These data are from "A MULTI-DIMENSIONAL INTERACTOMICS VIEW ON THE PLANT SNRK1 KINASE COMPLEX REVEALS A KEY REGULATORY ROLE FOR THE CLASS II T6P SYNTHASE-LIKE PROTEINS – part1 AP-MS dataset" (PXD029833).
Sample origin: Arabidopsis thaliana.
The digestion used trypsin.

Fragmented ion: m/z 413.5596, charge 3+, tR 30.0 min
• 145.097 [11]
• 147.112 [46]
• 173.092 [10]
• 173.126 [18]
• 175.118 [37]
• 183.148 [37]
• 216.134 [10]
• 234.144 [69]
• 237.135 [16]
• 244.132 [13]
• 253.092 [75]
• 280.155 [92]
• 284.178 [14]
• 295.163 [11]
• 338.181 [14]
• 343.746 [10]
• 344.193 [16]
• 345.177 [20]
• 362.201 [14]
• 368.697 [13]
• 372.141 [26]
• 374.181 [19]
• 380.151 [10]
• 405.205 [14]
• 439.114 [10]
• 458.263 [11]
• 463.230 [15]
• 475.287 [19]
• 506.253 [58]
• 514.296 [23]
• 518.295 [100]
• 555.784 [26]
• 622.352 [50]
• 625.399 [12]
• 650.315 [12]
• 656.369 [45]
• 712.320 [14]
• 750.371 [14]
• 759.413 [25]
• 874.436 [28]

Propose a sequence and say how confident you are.
KVHDHFLQSK (high)

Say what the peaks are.
147.11 → y1
234.14 → y2
362.20 → y3
475.29 → y4
622.35 → y5
759.41 → y6
874.44 → y7
506.25 → y8(2+)
555.78 → y9(2+)
216.13 → y2-H2O
344.19 → y3-H2O
345.18 → y3-NH3
173.09 → y3-NH3(2+)
458.26 → y4-NH3
463.23 → b4-NH3
374.18 → b6-NH3(2+)
237.14 → internal VH
253.09 → internal HD

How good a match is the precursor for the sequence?
A theoretical m/z of 413.5595 puts the error at +0.2 ppm.

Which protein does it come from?
Pentatricopeptide repeat-containing protein At2g15690, mitochondrial (PCMP-H66, Q9ZQE5), residues 257 to 266 (other genes whose proteins hold it: 3).